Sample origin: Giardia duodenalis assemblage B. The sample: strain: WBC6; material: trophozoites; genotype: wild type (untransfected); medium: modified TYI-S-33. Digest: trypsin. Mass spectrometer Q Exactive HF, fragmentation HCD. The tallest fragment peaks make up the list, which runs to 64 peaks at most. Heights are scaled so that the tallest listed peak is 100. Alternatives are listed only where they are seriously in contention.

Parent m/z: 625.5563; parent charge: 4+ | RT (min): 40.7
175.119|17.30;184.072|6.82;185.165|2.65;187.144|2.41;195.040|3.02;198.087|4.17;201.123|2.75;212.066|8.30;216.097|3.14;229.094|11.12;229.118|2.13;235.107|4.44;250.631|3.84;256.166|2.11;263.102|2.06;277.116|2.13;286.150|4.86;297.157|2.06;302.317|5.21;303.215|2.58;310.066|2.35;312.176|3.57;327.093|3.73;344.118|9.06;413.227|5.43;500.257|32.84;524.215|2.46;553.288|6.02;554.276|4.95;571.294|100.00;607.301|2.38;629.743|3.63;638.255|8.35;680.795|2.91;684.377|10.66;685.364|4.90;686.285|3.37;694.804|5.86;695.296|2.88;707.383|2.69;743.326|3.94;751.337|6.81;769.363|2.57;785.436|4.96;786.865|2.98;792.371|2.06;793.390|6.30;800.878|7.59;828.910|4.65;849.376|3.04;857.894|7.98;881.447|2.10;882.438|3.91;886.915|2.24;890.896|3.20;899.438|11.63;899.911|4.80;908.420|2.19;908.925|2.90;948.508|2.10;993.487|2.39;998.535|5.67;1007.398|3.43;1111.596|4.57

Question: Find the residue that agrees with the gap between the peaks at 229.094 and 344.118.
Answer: Gap: 115.024 | Match: aspartate (D) | Residue mass: 115.027

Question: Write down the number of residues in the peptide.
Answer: It has 22 residues.

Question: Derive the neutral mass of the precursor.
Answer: From (m/z − 1.00728) × 4 we get 2498.196 Da.

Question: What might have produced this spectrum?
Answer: NNDFESGKDMHILVNTIASTHR
Confidence in the match: high, 99%

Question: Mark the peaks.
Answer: 175.119: y1, 312.176: y2, 413.227: y3, 500.257: y4, 250.631: y4^2+, 571.294: y5, 286.150: y5^2+, 684.377: y6, 785.436: y7, 998.535: y9, 229.094: b2, 344.118: b3, 1007.398: b9, 638.255: b11^2+, 694.804: b12^2+, 751.337: b13^2+, 800.878: b14^2+, 857.894: b15^2+, 908.420: b16^2+, 553.288: y5-H2O, 881.447: y8-H2O, 882.438: y8-NH3, 212.066: b2-NH3, 327.093: b3-NH3, 629.743: b11-NH3^2+, 686.285: b12-NH3^2+, 792.371: b14-NH3^2+, 849.376: b15-NH3^2+, 899.911: b16-NH3^2+, 198.087: NT-H2O internal, 216.097: NT internal, 235.107: DF-CO internal, 263.102: DF internal, 277.116: FE internal, 908.925: b16^2+ M+1

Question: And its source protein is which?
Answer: SSU ribosomal protein S18P (QR46_4180, A0A132NPD0), residues 99 to 120.

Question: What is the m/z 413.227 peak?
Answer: Ion: y3. m/z: 413.227. Corresponds to the last 3 residues (THR), charge 1+.